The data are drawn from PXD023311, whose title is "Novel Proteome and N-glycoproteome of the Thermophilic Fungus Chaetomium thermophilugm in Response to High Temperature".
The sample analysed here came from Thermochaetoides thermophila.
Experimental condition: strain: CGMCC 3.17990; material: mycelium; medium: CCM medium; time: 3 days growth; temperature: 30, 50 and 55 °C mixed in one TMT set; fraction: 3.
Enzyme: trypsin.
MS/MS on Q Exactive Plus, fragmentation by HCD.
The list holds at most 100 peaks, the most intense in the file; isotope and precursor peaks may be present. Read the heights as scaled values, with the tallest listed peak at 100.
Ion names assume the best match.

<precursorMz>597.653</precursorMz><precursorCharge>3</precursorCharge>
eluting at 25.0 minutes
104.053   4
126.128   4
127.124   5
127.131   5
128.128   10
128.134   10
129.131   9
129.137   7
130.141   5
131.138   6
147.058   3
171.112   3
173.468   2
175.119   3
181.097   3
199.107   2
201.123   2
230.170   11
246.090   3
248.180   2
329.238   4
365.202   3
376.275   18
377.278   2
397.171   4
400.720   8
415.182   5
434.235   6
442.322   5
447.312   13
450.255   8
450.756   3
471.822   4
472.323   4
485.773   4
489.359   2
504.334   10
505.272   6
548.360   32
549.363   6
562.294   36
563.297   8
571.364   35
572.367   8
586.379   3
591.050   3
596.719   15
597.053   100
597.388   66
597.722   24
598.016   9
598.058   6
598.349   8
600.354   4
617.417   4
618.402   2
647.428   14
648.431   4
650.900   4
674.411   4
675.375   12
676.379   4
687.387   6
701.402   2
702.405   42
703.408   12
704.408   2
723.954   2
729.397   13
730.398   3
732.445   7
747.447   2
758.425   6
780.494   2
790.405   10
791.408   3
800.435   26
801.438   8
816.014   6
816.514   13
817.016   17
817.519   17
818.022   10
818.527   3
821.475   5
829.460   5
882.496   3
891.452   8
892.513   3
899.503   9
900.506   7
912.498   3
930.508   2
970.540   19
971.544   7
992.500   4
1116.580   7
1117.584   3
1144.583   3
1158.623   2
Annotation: 104.053 is M immonium, 126.128 is reporter, 127.124 is reporter, 127.131 is reporter, 128.128 is reporter, 128.134 is reporter, 129.131 is reporter, 129.137 is reporter, 130.141 is reporter, 131.138 is reporter, 175.119 is y1, 230.170 is cleaved tag, 329.238 is b1, 415.182 is internal-PTTD, 434.235 is y4, 442.322 is b2, 505.272 is y5, 562.294 is y6, 563.297 is y6 isotope, 571.364 is b3, 572.367 is b3 isotope, 674.411 is a4, 675.375 is y7, 676.379 is y7 isotope, 702.405 is b4, 703.408 is b4 isotope, 704.408 is b4 2nd isotope, 790.405 is y8, 791.408 is y8 isotope, 882.496 is b6-H2O, 891.452 is y9, 992.500 is y10, 1116.580 is b8, 1117.584 is b8 isotope
Best match: (tmt)-VLEMPTTDLGASATR
Conf.: 99%
Runners-up: nothing close
Modified residues: a TMT 6/10/11-plex tag on the N-terminus
Chemical formula: C73[13C]4H132N19[15N]O26S
Monoisotopic mass: 1789.9447 Da
Explained intensity: 33%
Bond coverage: 12 of 14
Taxon: Chaetomium thermophilum
Precursor neutral mass: 1789.937 Da
Residues the ladder does not order: S12-T14